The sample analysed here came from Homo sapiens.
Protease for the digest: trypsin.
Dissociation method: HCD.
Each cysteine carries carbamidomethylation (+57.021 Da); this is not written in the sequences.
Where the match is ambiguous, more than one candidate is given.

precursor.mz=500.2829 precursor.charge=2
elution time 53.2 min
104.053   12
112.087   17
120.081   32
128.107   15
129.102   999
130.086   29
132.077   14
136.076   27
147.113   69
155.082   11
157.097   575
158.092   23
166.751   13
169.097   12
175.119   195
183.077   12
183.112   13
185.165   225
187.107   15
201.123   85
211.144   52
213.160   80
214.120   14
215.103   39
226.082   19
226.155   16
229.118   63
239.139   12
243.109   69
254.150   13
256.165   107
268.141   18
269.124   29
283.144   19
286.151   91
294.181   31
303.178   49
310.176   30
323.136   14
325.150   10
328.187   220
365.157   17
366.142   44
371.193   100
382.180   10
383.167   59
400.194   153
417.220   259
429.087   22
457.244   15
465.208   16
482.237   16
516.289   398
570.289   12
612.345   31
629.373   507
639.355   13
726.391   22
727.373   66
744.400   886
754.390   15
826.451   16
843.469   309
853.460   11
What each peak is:
mz,ion
175.12,y1
303.18,y2
417.22,y3
516.29,y4
629.37,y5
744.40,y6
843.47,y7
157.10,b1
256.17,b2
371.19,b3
158.09,y1-NH3
286.15,y2-NH3
400.19,y3-NH3
612.35,y5-NH3
726.39,y6-H2O
727.37,y6-NH3
129.10,a1
185.17,int(LV-CO)
187.11,int(VD-CO)
201.12,int(DL-CO)
213.16,int(LV)
214.12,int(VN)
215.10,int(VD)
229.12,int(DL)
243.11,int(NQ)
328.19,int(VDL)
112.09,imm. R-NH3
Shortlist:
1. [Carbamyl]-LVDLVNQR - very high, 99%
Formula: C42H74N14O14; Calculated monoisotopic mass: 998.5509 Da; Error: +0.4 ppm; Matched intensity: 88%; Backbone bonds with an ion: 7 of 7; Protein match: [F-actin]-monooxygenase MICAL1 (MICAL1, Q8TDZ2); Position in protein: 1037-1044; Protein's organism: Homo sapiens; Measured neutral mass: 998.551 Da; Residues whose order the peaks leave open: none